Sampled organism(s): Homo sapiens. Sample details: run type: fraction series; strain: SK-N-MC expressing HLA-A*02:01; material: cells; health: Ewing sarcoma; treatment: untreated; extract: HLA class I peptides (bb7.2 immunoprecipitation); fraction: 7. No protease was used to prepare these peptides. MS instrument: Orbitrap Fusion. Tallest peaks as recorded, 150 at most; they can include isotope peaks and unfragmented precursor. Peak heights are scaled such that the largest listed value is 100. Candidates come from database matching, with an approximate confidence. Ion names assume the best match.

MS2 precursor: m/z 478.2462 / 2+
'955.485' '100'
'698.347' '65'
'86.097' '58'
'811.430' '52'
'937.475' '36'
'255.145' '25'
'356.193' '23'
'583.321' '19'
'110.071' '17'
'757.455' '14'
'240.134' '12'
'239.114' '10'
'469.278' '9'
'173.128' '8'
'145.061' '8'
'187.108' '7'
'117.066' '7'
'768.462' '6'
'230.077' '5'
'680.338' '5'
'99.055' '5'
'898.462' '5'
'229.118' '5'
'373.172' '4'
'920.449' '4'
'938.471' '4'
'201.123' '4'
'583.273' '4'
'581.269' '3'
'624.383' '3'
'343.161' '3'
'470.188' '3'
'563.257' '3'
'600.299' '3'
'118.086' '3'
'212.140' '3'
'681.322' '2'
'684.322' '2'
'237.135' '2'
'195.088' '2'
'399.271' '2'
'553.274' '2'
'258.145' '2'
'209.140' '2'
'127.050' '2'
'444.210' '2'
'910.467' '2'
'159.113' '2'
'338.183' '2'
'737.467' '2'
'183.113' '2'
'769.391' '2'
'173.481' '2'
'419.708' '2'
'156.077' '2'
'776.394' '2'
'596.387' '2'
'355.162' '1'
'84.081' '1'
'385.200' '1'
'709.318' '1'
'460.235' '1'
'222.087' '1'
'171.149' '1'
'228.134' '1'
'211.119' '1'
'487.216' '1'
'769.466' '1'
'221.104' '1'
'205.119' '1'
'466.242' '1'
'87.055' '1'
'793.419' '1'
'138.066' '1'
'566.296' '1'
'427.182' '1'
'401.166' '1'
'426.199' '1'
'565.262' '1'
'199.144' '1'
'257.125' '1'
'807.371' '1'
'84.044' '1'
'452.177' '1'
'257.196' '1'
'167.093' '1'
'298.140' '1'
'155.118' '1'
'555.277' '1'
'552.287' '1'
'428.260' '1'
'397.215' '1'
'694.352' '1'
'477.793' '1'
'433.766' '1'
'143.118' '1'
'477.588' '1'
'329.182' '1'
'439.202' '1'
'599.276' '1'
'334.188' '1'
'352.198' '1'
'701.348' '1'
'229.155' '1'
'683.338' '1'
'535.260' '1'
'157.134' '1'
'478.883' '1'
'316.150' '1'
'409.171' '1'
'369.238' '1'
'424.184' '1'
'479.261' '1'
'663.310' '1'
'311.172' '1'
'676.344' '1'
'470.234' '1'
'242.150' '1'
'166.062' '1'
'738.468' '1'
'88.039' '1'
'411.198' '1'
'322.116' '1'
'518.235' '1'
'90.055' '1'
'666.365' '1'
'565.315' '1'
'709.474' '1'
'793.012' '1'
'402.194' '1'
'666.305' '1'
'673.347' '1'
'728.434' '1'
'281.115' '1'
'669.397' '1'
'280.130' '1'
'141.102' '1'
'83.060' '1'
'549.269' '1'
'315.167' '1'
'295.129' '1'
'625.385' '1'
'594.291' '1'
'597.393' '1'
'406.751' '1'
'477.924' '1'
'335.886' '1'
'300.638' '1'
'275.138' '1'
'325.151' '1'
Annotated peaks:
mz,ion
118.086,y1+ +V
255.145,y2+ +H
356.193,y3+ +T
469.278,y4+ +I
583.321,y5+ +N
698.347,y6+ +D
811.430,y7+ +L
898.462,y8+ +S
145.061,b2+ +GS
258.145,b3+ +L
373.172,b4+ +D
487.216,b5+ +N
600.299,b6+ +I
701.348,b7+ +T
419.708,b8++ +H
237.135,y2-H2O+
338.183,y3-H2O+
565.315,y5-H2O+
566.296,y5-NH3+
680.338,y6-H2O+
681.322,y6-NH3+
793.419,y7-H2O+
397.215,y7-H2O++
127.050,b2-H2O+
240.134,b3-H2O+
355.162,b4-H2O+
470.188,b5-NH3+
583.273,b6-NH3+
683.338,b7-H2O+
684.322,b7-NH3+
411.198,b8-NH3++
117.066,a2+
673.347,a7+
955.485,prec+
173.128,internal SL-CO
183.113,internal SL-H2O
201.123,internal SL
211.119,internal TH-CO
221.104,internal TH-H2O
228.134,internal NI
229.118,internal LD
230.077,internal DN
239.114,internal TH
298.140,internal SLD-H2O
311.172,internal NIT-H2O
316.150,internal SLD
329.182,internal NIT
334.188,internal ITH-H2O
343.161,internal LDN
352.198,internal ITH
444.210,internal DNIT
466.242,internal NITH
86.097,imm(L/I)
87.055,imm(N)
88.039,imm(D)
110.071,imm(H)
First choice: GSLDNITHV
Reliability: 0.99
Modified residues: none | Molecular formula: C40H66N12O15 | Mass error: +0.8 ppm | Explained intensity: 75% | Cleavages seen: 8 of 8 | Protein match: Microtubule-associated protein tau (MAPT, P10636) | Taxon: Homo sapiens | Observed mass: 954.478 Da | Order not shown by the fragments: none